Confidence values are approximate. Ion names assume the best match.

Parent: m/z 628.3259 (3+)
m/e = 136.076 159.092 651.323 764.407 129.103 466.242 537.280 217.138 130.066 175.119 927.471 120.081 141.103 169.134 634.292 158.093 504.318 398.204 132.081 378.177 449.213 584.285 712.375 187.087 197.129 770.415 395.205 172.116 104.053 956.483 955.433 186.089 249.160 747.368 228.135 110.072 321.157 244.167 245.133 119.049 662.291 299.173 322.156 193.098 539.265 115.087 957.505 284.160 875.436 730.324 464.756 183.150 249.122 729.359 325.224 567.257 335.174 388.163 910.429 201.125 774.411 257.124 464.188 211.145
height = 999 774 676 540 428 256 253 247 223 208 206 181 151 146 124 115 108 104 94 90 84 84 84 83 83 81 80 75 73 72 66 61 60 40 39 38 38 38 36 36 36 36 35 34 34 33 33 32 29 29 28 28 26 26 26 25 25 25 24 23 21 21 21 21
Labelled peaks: 136.076 -> imm(Y), 159.092 -> imm(W), 651.323 -> y6, 764.407 -> y7, 466.242 -> y4, 537.280 -> y5, 217.138 -> a2, 175.119 -> y1, 927.471 -> y8, 169.134 -> PV-CO internal, 634.292 -> y6-NH3, 158.093 -> y1-NH3, 398.204 -> PVSN internal, 378.177 -> y3-NH3, 449.213 -> y4-NH3, 584.285 -> PVSNW internal, 197.129 -> PV internal, 395.205 -> y3, 104.053 -> imm(M), 186.089 -> NA internal, 228.135 -> IN internal, 321.157 -> y2-NH3, 245.133 -> b2, 299.173 -> INA internal, 284.160 -> PVS internal, 325.224 -> KPV internal, 388.163 -> SNW internal, 257.124 -> NAA internal
Interpretation: MLKPVSNWYINAAGYR - 0.99
Modifications: none
Calculated mass: 1881.9560 Da
Mass error: -0.1 ppm
Matched intensity: 70%
Bonds covered: 8 of 15
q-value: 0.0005
Source protein: Cytochrome b-c1 complex subunit 7 (qcr7, Q871K1)
Residues: 19-34

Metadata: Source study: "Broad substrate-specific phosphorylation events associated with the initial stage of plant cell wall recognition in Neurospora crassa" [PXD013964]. The biological material was derived from Neurospora crassa. Conditions of this sample: strain: FGSC 2489; genotype: wild type; medium: Vogel's salts, pre-grown on 2% sucrose; treatment: D-xylose; dose: 2 mM; time: 2 minute. Enzyme: trypsin. Source instrument: Q Exactive.